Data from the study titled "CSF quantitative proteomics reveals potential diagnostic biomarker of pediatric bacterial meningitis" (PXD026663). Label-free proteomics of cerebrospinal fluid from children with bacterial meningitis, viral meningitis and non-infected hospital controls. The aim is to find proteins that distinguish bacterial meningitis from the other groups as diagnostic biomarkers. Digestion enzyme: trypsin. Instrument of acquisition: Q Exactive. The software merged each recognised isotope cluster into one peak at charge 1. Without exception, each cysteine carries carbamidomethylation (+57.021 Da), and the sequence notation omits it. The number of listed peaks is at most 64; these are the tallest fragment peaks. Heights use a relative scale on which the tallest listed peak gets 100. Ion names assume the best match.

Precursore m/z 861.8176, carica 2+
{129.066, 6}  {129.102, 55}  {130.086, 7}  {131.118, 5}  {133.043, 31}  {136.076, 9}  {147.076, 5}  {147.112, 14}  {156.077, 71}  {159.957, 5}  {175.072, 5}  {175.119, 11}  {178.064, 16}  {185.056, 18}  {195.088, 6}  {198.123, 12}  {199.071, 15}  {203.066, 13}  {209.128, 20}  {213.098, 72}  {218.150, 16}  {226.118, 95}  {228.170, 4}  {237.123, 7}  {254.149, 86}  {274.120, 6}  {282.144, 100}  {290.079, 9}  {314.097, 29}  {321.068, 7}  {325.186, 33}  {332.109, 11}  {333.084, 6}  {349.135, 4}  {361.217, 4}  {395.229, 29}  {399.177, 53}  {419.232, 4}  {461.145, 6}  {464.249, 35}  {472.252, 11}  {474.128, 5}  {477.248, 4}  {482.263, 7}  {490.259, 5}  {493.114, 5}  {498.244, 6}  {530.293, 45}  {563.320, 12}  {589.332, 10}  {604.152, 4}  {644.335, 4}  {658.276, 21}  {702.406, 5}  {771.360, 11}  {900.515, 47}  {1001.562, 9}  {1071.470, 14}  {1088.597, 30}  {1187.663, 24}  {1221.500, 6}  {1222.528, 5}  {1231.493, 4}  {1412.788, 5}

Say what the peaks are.
m/z 133.043: imm. C(cam)
m/z 156.077: y1
m/z 175.072: a2
m/z 185.056: b2-H2O
m/z 195.088: y2-H2O
m/z 203.066: b2
m/z 213.098: y2
m/z 314.097: b3-H2O
m/z 332.109: b3
m/z 333.084: int CGD
m/z 399.177: y3
m/z 461.145: int CGDQ
m/z 474.128: b4-H2O
m/z 493.114: int CCGD
m/z 498.244: y4
m/z 658.276: y5
m/z 771.360: y6
m/z 1071.470: y9
m/z 1231.493: y10

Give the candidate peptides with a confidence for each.
DSECCGDQLCVWGH (prob. 99%)

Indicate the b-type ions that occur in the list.
b2 and b3.